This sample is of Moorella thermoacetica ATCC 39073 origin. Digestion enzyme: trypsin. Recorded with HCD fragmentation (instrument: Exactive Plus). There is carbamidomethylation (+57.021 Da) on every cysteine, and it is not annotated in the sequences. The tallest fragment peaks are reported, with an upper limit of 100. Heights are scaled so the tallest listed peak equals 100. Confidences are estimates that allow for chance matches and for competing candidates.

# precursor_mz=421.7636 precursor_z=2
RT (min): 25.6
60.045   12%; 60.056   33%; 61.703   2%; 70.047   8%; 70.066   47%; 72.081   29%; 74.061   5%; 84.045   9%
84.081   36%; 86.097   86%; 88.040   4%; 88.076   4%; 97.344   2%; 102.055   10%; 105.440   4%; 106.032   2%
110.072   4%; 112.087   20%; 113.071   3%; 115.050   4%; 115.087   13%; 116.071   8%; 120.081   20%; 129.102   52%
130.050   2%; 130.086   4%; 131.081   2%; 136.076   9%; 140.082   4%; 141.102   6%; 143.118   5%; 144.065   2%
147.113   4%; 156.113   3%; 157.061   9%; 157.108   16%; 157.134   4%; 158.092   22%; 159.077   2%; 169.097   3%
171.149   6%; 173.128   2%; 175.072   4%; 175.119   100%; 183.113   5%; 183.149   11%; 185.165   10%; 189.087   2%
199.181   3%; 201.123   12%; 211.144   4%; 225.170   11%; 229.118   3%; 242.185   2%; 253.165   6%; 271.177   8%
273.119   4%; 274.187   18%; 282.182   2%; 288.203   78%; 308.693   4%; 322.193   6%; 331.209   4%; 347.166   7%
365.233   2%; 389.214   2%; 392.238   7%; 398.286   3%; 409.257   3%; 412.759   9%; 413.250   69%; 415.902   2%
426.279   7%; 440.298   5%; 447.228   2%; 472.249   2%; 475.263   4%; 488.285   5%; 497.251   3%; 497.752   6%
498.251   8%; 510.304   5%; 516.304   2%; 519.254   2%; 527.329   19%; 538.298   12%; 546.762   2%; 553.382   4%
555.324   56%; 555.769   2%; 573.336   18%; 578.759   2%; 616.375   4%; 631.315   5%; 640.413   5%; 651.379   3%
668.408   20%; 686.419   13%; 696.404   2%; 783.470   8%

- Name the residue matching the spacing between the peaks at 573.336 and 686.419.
  The observed gap, 113.083, agrees with the residue mass of leucine or isoleucine (L/I), 113.084.

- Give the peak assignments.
  y1+ +R = 175.119 | y2+ +I = 288.203 | y5+ +GVE = 573.336 | y6+ +L = 686.419 | b4+ = 426.279 | b5+ +E = 555.324 | b6+ +I = 668.408 | y1-H2O+ = 157.108 | y1-NH3+ = 158.092 | y2-NH3+ = 271.177 | b2-NH3+ = 253.165 | b4-NH3+ = 409.257 | b5-NH3+ = 538.298 | b6-NH3+ = 651.379 | a4+ = 398.286 | a5+ = 527.329 | a6+ = 640.413 | p-H2O++ = 412.759 | p-NH3++ = 413.250 | int VE-CO = 201.123 | int VE = 229.118 | imm V = 72.081 | imm E-H2O = 84.045 | imm L/I = 86.097 | imm E = 102.055 | imm R-NH3 = 112.087

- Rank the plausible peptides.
  RLGVEIR
Conf.: very strong, 99%

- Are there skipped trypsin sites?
  Total missed: 1 (after R1).

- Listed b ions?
  b4, b5 and b6.

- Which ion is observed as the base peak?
  Peak at m/z 175.119, assigned y1+: the last residue (R), charge 1+.

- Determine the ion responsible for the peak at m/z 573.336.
  Ion: y5+. m/z: 573.336. Corresponds to the last 5 residues (GVEIR), charge 1+.